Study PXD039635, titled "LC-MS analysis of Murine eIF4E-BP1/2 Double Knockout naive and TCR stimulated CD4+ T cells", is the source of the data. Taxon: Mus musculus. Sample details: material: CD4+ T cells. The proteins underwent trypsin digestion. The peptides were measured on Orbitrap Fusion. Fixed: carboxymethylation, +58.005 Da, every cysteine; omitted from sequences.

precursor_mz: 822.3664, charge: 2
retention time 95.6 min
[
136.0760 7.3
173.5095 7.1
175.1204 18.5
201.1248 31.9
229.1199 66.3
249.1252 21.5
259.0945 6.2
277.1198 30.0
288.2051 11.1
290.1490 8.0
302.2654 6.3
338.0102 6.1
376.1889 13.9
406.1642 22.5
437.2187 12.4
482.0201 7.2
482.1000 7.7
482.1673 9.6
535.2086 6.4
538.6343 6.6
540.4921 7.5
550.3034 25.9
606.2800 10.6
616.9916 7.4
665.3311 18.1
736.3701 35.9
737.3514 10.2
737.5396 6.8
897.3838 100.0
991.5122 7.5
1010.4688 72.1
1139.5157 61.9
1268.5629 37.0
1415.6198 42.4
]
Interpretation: VEFEELCADLFDR, 99%
Modified residues: only the fixed ones | Chemical formula: C72H106N16O26S | Calculated mass: 1642.7185 Da | Cleavages seen: 11 of 12 | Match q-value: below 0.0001 | Organism: Mus musculus | Order not shown by the fragments: V1-E2
Peaks accounted for: 175.1204 -> y1; 290.1490 -> y2; 437.2187 -> y3; 550.3034 -> y4; 665.3311 -> y5; 736.3701 -> y6; 897.3838 -> y7; 1010.4688 -> y8; 1139.5157 -> y9; 1268.5629 -> y10; 1415.6198 -> y11; 229.1199 -> b2; 376.1889 -> b3; 201.1248 -> a2; 249.1252 -> internal-EF-CO; 259.0945 -> internal-EE; 277.1198 -> internal-EF; 406.1642 -> internal-EFE; 535.2086 -> internal-EFEE